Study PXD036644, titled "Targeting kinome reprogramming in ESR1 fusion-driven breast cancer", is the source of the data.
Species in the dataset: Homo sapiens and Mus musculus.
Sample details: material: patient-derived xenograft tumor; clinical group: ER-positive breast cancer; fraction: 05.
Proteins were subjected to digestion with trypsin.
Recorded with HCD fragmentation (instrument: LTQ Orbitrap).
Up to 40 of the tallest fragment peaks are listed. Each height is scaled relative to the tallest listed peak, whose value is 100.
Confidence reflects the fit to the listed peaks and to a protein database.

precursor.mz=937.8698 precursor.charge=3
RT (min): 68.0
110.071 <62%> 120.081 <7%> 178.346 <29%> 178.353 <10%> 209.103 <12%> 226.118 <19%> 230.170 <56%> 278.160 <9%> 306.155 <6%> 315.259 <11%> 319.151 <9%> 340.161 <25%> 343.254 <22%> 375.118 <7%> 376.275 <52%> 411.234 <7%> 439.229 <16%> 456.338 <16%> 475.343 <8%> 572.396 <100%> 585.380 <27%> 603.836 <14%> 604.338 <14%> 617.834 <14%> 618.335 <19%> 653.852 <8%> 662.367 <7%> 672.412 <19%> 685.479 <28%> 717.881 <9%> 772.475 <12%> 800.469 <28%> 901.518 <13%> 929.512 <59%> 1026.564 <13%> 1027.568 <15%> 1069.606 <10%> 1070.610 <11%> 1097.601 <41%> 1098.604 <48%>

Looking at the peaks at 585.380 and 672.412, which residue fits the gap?
Taking the difference yields 87.032, in agreement with serine (S), residue mass 87.032.

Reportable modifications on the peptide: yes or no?
Yes, it is modified: a TMT 6/10/11-plex tag on the N-terminus and a TMT 6/10/11-plex tag on K22.

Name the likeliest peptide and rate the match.
(tmt)-LLESQEPAHAQPASPQNVLPVK(tmt), probability 90%

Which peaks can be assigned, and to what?
y3 = 572.396, immonium H = 110.071, b6 = 929.512, intact tag = 230.170, y1 = 376.275, b8 M+1 = 1098.604, b8 = 1097.601, y4 = 685.479, b5 = 800.469, b3 = 585.380, int(PQN) = 340.161, b1 = 343.254, int(QP) = 226.118, b9(2+) M+1 = 618.335, b4 = 672.412, int(PQNV) = 439.229, b2 = 456.338, b7 M+1 = 1027.568, b9(2+) = 617.834, b7 = 1026.564, a6 = 901.518, a5 = 772.475, int(AH) = 209.103, a1 = 315.259, a8 M+1 = 1070.610, a8 = 1069.606, y2 = 475.343, int(PAH) = 306.155

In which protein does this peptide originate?
Ubiquitin-protein ligase E3B (UBE3B, Q7Z3V4, Homo sapiens), residues 406 to 427.

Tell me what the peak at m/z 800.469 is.
m/z 800.469 represents b5, namely the first 5 residues (LLESQ), charge 1+.

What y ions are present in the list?
y1, y2, y3 and y4.

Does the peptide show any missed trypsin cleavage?
None.